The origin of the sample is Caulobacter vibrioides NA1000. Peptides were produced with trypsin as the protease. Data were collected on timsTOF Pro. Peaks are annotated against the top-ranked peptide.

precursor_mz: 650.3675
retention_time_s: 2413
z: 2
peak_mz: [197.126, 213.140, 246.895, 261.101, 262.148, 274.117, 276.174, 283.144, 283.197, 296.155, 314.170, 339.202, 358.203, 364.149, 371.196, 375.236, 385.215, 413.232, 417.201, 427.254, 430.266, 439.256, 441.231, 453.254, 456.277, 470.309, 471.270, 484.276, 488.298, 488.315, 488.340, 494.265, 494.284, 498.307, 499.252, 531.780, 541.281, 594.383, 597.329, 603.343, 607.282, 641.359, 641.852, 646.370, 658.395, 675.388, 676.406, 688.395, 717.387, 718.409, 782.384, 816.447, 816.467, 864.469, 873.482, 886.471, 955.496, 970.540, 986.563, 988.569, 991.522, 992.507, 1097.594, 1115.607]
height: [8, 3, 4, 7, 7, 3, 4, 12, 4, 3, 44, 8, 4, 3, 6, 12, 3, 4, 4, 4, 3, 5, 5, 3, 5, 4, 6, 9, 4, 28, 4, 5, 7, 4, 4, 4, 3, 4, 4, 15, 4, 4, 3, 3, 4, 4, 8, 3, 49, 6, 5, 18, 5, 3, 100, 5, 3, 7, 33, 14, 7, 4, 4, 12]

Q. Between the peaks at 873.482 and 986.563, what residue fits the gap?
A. Difference 113.081, in line with leucine or isoleucine (L/I) (residue mass 113.084).

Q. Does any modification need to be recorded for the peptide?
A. Negative.

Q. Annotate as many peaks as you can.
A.
262.148	y2
375.236	y3
488.315	y4
603.343	y5
717.387	y6
816.467	y7
873.482	y8
986.563	y9
1115.607	y10
314.170	b3
427.254	b4
484.276	b5
358.203	y3-NH3
470.309	y4-H2O
1097.594	y10-H2O
296.155	b3-H2O
456.277	a5
641.359	prec-H2O^2+
641.852	prec-NH3^2+

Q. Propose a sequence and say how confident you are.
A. {"ALEIGVNDILSR": "99%"}

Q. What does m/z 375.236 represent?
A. The peak at m/z 375.236 is assigned to y3, which represents the last 3 residues (LSR), charge 1+.

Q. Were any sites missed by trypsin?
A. No, none.

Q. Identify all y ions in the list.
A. y2, y3, y4, y5, y6, y7, y8, y9 and y10.